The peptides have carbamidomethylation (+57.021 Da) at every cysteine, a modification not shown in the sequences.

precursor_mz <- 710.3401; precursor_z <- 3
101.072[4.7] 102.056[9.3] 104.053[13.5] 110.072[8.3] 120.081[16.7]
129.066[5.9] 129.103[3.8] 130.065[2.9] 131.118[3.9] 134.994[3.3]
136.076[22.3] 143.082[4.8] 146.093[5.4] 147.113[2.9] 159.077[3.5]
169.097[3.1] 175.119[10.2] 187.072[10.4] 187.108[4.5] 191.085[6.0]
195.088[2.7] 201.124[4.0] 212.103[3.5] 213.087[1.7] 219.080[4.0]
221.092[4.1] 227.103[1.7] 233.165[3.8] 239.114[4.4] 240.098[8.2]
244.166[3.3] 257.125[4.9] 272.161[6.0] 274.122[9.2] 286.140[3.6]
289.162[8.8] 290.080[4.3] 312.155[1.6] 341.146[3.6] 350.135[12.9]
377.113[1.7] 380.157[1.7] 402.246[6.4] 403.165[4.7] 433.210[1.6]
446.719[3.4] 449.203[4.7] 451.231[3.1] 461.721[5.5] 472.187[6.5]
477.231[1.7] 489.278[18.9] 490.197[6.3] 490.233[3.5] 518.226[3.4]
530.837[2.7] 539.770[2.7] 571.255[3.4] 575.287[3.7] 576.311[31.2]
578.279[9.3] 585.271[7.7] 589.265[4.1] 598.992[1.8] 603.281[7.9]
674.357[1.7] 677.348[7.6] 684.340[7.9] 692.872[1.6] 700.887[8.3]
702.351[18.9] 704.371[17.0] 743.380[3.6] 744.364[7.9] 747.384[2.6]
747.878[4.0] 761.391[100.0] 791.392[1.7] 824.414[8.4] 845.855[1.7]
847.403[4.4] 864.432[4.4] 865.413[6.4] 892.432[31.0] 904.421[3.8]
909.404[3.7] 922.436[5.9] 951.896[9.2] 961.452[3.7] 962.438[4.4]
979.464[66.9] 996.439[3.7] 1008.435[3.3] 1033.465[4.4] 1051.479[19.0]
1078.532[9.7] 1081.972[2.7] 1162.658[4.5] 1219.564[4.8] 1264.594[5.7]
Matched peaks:
175.119: y1
289.162: y2
402.246: y3
489.278: y4
576.311: y5
704.371: y6
761.391: y7
892.432: y8
446.719: y8++
979.464: y9
490.233: y9++
1078.532: y10
539.770: y10++
1264.594: y12
274.122: b2
403.165: b3
490.197: b4
603.281: b5
702.351: b6
865.413: b7
922.436: b8
1051.479: b9
743.380: y7-H2O
744.364: y7-NH3
961.452: y9-H2O
962.438: y9-NH3
472.187: b4-H2O
585.271: b5-H2O
684.340: b6-H2O
847.403: b7-H2O
904.421: b8-H2O
1033.465: b9-H2O
1219.564: b11-H2O
575.287: a5
674.357: a6
159.077: internal GE-CO
169.097: internal VS-H2O
187.072: internal GE
187.108: internal VS
191.085: internal SM-CO
201.124: internal SI
219.080: internal SM
221.092: internal YG
286.140: internal GEV
290.080: internal CE
350.135: internal YGE
377.113: internal CES
449.203: internal VYGE
101.072: Imm-Q
102.056: Imm-E
104.053: Imm-M
136.076: Imm-Y
Putative peptide: LCESIVYGEVSMGQSSLNR (prob. 99%)
Formula: C88H145N25O32S2
Share of listed intensity explained: 73%
Protein: Zinc finger protein 136 (ZNF136, P52737)
Protein positions: 101-119
Taxon: Homo sapiens
Order not fixed by the main ion series: L1-C2

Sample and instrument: Origin (species): Homo sapiens. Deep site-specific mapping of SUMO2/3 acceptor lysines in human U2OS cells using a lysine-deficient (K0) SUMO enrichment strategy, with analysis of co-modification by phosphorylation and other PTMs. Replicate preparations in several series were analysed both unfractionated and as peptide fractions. Cleaved with trypsin. Fragmentation used: HCD.